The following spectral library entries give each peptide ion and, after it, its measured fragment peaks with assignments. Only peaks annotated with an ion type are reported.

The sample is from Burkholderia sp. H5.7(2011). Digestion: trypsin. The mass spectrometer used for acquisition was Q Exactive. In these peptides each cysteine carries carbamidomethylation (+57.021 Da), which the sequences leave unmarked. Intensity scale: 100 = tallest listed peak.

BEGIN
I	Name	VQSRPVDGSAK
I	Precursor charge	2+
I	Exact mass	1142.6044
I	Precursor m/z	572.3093
mass,norm. int.,Annotation
84.08,49,Imm-K-NH3
129.10,71,y(1)-H2O
130.09,39,y(1)-NH3
147.11,100,y(1)
200.14,8,a(2)
211.11,9,b(2)-NH3
218.15,34,y(2)
228.13,14,b(2)
305.18,9,y(3)
344.19,10,y(4)-H2O
362.20,60,y(4)
471.27,12,b(4)
477.23,13,y(5)
563.30,22,precursor-H2O²⁺
673.35,14,y(7)
782.42,76,b(7)
899.46,12,y(9)-NH3
908.45,12,b(9)-H2O
916.48,23,y(9)
926.47,36,b(9)
969.51,42,a(10)
997.51,40,b(10)
END
Assignment confidence: 99%

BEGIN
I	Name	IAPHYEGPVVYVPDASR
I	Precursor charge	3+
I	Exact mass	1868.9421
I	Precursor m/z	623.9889
mass,norm. int.,Annotation
136.08,56,Imm-Y
157.13,2,a(2)
175.12,11,y(1)
185.13,5,b(2)
213.09,2,int PD
235.12,5,int PH
235.14,9,int VY-CO
263.14,7,int VY
273.14,18,y(5)²⁺
284.12,3,int EGP
333.19,29,y(3)
433.21,6,b(8)²⁺
448.21,8,y(4)
482.75,5,b(9)²⁺
528.24,5,y(5)-NH3
545.27,100,y(5)
582.30,3,b(5)
644.34,15,y(6)
711.34,6,b(6)
768.37,14,b(7)
807.40,30,y(7)
906.46,7,y(8)
964.48,22,b(9)
1063.55,18,b(10)
1226.61,6,b(11)
1227.61,7,b(11) isotope
END
Assignment confidence: 99%

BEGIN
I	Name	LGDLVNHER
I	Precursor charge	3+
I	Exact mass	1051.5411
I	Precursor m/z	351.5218
mass,norm. int.,Annotation
84.04,3,Imm-E-H2O
86.10,100,Imm-L/I
102.06,4,Imm-E
110.07,4,Imm-H
143.12,11,a(2)
175.12,23,y(1)
286.14,7,b(3)
441.22,3,y(3)
470.24,3,y(8)²⁺
555.26,13,y(4)
654.33,9,y(5)
END
Assignment confidence: 98%

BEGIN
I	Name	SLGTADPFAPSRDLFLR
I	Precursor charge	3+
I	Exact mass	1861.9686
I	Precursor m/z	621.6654
mass,norm. int.,Annotation
141.07,4,int GT-H2O
159.08,4,int GT
171.11,1,int LG
173.13,59,a(2)
175.12,10,y(1)
201.12,14,b(2)
212.10,2,int GTA-H2O
230.11,1,int GTA
258.14,3,b(3)
288.20,1,y(2)
316.17,1,int PFA
359.19,2,b(4)
502.29,3,y(8)²⁺
548.36,7,y(4)
611.34,1,y(10)²⁺
650.86,1,y(11)-H2O²⁺
651.35,5,y(11)-NH3²⁺
659.87,100,y(11)²⁺
717.37,6,y(12)²⁺
752.89,6,y(13)²⁺
803.42,5,y(14)²⁺
822.93,11,y(15)-H2O²⁺
831.93,46,y(15)²⁺
986.55,5,y(8)-NH3
END
Assignment confidence: 99%

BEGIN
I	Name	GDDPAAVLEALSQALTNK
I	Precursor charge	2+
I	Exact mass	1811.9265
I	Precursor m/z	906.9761
mass,norm. int.,Annotation
129.10,29,y(1)-H2O
147.11,11,y(1)
169.10,13,int PA
171.11,8,int AV
185.13,9,int AL
240.14,41,int PAA
242.15,15,int AAV
261.16,13,y(2)
339.20,29,int PAAV
362.20,30,y(3)
475.29,12,y(4)
527.21,51,b(6)
546.33,11,y(5)
626.28,57,b(7)
674.38,10,y(6)
739.36,14,b(8)
761.42,54,y(7)
874.50,34,y(8)
945.53,48,y(9)
1074.58,56,y(10)
1187.66,100,y(11)
1286.73,57,y(12)
1357.77,15,y(13)
END
Assignment confidence: 99%